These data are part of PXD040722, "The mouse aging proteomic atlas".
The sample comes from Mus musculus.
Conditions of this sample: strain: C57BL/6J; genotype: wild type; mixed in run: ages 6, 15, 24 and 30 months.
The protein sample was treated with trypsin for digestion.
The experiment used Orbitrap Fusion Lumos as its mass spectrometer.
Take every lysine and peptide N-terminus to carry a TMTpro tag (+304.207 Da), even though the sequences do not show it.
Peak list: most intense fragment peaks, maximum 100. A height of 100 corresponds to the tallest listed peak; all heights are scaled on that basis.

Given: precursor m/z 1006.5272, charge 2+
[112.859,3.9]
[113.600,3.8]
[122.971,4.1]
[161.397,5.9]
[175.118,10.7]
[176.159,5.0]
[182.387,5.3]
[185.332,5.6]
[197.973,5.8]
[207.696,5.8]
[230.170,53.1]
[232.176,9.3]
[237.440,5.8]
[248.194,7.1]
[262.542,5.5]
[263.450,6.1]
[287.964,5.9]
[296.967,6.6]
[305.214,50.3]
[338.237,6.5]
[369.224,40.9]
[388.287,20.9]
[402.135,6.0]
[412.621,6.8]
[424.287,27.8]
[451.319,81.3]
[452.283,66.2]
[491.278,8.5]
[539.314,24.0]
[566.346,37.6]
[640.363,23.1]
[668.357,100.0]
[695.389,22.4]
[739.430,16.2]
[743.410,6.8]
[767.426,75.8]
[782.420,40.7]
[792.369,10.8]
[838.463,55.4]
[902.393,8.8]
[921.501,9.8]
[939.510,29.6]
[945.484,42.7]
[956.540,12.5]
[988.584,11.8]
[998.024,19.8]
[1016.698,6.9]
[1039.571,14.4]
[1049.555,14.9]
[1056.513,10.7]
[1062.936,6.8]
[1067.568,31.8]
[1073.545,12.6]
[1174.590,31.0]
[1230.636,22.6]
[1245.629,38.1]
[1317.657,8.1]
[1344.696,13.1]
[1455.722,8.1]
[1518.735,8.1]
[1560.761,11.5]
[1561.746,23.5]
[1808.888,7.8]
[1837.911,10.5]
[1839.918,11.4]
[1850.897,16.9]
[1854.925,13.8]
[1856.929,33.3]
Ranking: {"FSEVATQYSEDK": "99%"}
Modified residues: only the fixed ones
Elemental formula: C77[13C]14H140N16[15N]4O30
Matched intensity: 69%
Backbone bonds with an ion: 11 of 11
Organism: Mus musculus
Peaks accounted for: 305.21 whole tag, 424.29 a1, 451.32 y1, 452.28 b1, 539.31 b2, 566.35 y2, 640.36 a3, 668.36 b3, 695.39 y3, 739.43 a4, 767.43 b4, 782.42 y4, 838.46 b5, 921.50 b6-18, 939.51 b6, 945.48 y5, 1039.57 a7, 1049.56 b7-18, 1056.51 y6-17, 1067.57 b7, 1073.55 y6, 1174.59 y7, 1230.64 b8, 1245.63 y8, 1317.66 b9, 1344.70 y9, 1455.72 y10-18, 1560.76 y11, 1561.75 b11